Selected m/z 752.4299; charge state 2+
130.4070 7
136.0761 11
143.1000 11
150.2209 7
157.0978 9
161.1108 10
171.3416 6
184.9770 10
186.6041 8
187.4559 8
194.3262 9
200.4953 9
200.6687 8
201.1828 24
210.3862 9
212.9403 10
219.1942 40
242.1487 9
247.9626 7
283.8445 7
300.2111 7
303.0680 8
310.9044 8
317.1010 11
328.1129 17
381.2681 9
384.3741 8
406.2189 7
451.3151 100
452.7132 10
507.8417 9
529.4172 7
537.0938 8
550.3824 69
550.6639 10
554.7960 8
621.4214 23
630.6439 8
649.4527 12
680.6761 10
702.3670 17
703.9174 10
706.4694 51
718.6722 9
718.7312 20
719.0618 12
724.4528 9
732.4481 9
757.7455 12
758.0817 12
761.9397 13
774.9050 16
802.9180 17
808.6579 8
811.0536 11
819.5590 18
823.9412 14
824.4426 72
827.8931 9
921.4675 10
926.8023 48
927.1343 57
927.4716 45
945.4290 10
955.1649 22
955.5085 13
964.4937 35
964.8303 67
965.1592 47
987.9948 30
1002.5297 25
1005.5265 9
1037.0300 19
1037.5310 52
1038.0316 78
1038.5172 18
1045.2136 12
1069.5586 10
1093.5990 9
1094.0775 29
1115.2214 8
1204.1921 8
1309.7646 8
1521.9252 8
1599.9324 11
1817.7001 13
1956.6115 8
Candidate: no confident match
Measured neutral mass: 1502.845 Da

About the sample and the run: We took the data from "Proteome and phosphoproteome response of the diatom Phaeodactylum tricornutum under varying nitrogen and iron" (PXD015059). The sample was obtained from Phaeodactylum tricornutum. Which instrument? LTQ Orbitrap Velos.